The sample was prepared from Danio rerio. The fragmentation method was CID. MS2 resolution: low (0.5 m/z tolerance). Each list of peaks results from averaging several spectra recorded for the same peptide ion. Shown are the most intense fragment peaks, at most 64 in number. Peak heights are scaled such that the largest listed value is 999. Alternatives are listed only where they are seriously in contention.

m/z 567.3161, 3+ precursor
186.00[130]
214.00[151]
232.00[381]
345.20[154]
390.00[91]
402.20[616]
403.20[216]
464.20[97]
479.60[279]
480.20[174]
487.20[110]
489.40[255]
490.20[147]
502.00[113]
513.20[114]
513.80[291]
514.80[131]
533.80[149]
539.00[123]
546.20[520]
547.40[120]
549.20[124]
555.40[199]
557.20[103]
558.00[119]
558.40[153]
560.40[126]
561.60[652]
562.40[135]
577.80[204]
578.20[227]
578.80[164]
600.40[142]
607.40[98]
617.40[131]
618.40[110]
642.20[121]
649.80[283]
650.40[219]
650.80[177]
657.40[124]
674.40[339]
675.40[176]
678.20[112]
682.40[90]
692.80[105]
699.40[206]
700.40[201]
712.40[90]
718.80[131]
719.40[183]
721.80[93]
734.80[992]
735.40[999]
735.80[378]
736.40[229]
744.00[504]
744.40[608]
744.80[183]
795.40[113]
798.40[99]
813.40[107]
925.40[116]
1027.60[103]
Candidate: NVSGELVLLTGAGSGIGR
Confidence: 99%
PTMs: none
Elemental formula: C72H126N22O25
Matched intensity: 48%
Bond coverage: 11 of 17
Matched peaks: 232.00 -> y2 +GR, 345.20 -> y3 +I, 402.20 -> y4 +G, 489.40 -> y5 +S, 546.20 -> y6 +G, 617.40 -> y7 +A, 674.40 -> y8 +G, 607.40 -> y13++, 744.40 -> y16++ +SGE, 487.20 -> b5, 699.40 -> b7 +LV, 925.40 -> b9 +LL, 513.80 -> b10++ +T, 577.80 -> b12++ +GA, 649.80 -> b14++ +GS, 735.40 -> b16++ +GI, 682.40 -> b7-NH3, 795.40 -> b8-NH3, 214.00 -> b2 or y2-H2O, 600.40 -> b6 or y7-NH3, 561.60 -> parent-H2O+++, 403.20 -> y4 isotope, 675.40 -> y8 isotope